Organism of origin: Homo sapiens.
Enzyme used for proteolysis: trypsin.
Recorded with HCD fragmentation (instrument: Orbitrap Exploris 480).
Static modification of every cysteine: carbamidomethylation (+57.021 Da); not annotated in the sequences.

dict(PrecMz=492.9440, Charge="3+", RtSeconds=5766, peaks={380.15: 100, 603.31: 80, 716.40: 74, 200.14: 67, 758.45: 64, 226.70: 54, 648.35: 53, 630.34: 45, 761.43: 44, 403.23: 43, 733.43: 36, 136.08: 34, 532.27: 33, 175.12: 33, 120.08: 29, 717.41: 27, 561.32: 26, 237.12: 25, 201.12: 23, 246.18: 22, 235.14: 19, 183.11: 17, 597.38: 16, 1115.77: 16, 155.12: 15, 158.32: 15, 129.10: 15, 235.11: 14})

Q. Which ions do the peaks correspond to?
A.
* 175.12 = y1 +R
* 403.23 = y3 +VE
* 532.27 = y4 +E
* 603.31 = y5 +A
* 716.40 = y6 +L
* 561.32 = b4
* 648.35 = b5 +S
* 761.43 = b6 +L
* 630.34 = b5-H2O
* 183.11 = internal-SL-H2O
* 201.12 = internal-SL
* 136.08 = immonium Y

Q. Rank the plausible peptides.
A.
1. RYLQSLLAEVER (99%)

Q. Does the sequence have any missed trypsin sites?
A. 1 left uncut: after R1.

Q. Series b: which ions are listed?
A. b4, b5 and b6.

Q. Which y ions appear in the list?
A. y1, y3, y4, y5 and y6.

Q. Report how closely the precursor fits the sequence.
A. Error +0.4 ppm vs. calculated m/z 492.9438.